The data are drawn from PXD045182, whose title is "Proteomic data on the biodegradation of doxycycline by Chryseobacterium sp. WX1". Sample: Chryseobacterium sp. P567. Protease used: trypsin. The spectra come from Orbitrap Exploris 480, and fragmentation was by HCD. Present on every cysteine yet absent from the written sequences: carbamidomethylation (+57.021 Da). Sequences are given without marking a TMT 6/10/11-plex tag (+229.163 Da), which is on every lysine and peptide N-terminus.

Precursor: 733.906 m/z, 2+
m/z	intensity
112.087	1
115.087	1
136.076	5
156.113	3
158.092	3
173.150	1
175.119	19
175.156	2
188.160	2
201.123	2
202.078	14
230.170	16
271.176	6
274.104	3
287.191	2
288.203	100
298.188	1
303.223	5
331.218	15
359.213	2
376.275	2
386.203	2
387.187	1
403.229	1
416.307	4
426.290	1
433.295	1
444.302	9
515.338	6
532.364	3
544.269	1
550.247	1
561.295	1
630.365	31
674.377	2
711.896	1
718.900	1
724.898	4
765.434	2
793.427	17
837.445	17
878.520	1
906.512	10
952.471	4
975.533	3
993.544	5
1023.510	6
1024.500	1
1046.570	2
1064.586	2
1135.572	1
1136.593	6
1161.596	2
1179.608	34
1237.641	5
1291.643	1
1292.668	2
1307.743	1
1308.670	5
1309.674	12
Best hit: TIADYLSADIR [99%]
Mods: only the fixed ones
Formula: C62[13C]4H108N15[15N]O21
Share of listed intensity explained: 84%
Bonds covered: 10 of 10
Measured neutral mass: 1465.797 Da
Specificity: one end was not made by the enzyme
Fragment ions: 175.119 (y1) | 288.203 (y2) | 403.229 (y3) | 561.295 (y5) | 674.377 (y6) | 837.445 (y7) | 952.471 (y8) | 1023.510 (y9) | 1136.593 (y10) | 331.218 (b1) | 444.302 (b2) | 515.338 (b3) | 630.365 (b4) | 793.427 (b5) | 906.512 (b6) | 993.544 (b7) | 1064.586 (b8) | 1179.608 (b9) | 158.092 (y1-NH3) | 271.176 (y2-NH3) | 386.203 (y3-NH3) | 544.269 (y5-NH3) | 426.290 (b2-H2O) | 975.533 (b7-H2O) | 1046.570 (b8-H2O) | 1161.596 (b9-H2O) | 303.223 (a1) | 416.307 (a2) | 765.434 (a5) | 878.520 (a6) | 724.898 (p-H2O^2) | 201.123 (int(LS)) | 274.104 (int(SAD)) | 387.187 (int(LSAD)) | 112.087 (imm(R-NH3)) | 136.076 (imm(Y)) | 230.170 (tag ion)